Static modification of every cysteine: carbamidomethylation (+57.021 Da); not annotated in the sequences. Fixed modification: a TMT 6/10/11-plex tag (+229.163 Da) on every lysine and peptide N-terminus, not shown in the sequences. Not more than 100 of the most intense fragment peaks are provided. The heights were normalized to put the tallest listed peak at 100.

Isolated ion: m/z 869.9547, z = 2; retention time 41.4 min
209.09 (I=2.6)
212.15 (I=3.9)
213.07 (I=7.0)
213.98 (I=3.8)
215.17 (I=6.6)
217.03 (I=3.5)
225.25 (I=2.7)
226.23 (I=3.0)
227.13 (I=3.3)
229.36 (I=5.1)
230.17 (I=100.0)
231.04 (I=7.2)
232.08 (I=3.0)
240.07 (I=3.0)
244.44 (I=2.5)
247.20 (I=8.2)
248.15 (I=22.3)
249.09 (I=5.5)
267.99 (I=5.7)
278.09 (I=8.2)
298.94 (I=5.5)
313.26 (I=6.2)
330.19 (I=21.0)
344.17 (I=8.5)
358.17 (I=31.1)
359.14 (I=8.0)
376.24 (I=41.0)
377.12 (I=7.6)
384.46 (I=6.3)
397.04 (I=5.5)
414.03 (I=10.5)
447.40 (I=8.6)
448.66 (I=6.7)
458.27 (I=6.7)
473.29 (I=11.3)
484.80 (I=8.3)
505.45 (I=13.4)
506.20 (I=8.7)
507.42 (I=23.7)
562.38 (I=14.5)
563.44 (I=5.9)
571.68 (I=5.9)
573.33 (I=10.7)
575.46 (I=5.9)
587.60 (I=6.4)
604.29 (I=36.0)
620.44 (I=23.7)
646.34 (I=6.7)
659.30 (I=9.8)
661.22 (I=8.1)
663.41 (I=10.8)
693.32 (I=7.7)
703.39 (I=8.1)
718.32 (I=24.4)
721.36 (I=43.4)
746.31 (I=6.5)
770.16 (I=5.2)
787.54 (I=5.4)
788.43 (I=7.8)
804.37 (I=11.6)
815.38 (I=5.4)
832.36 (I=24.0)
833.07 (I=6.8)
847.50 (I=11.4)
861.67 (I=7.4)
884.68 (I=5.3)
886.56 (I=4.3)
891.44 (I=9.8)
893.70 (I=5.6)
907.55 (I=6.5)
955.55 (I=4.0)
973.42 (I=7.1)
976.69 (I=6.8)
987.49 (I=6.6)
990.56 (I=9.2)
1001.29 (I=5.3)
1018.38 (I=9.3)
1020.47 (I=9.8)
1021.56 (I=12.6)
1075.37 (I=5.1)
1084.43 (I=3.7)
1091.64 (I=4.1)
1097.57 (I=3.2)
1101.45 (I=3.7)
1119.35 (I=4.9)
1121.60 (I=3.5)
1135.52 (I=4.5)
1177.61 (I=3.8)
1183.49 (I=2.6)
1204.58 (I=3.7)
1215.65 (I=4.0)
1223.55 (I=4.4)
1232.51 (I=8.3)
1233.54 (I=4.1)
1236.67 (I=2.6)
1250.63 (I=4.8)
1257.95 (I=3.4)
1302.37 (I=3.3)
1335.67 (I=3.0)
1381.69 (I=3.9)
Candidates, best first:
1. QMDNNWTLMK, 99%
Modifications: only the fixed ones | Elemental formula: C70[13C]8H125N17[15N]2O21S2 | Intensity explained: 38% | Bonds covered: 9 of 9 | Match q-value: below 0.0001 | From protein: Xaa-Pro aminopeptidase 1 (Xpnpep1, Q6P1B1) | Residues: 85-94 | Species: Mus musculus | Neutral mass: 1737.895 Da | Order taken from the database: none
Peak assignments:
| m/z | ion |
|---|---|
| 330.19 | a1 |
| 358.17 | b1 |
| 359.14 | b1 iso1 |
| 376.24 | y1 |
| 377.12 | y1 iso1 |
| 507.42 | y2 |
| 604.29 | b3 |
| 620.44 | y3 |
| 703.39 | y4-H2O |
| 718.32 | b4 |
| 721.36 | y4 |
| 804.37 | a5 |
| 815.38 | b5-NH3 |
| 832.36 | b5 |
| 907.55 | y5 |
| 1018.38 | b6 |
| 1021.56 | y6 |
| 1101.45 | b7-H2O |
| 1135.52 | y7 |
| 1204.58 | a8 |
| 1232.51 | b8 |
| 1250.63 | y8 |
| 1381.69 | y9 |

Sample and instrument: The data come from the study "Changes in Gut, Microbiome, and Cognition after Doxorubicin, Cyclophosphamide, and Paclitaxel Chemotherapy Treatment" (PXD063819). Species sampled: Mus musculus. Protein reduced, alkylated, chloroform/methanol extracted, trypsin digested, TMT 10-plex labelled and pooled; high-pH reversed-phase fractionation into 18 super-fractions; nanoLC C18 on Orbitrap Eclipse with SPS-MS3 reporter quantification. The proteins were cleaved with trypsin. Which instrument? Orbitrap Eclipse. Fragment masses are of low resolution, good to about 0.5 m/z.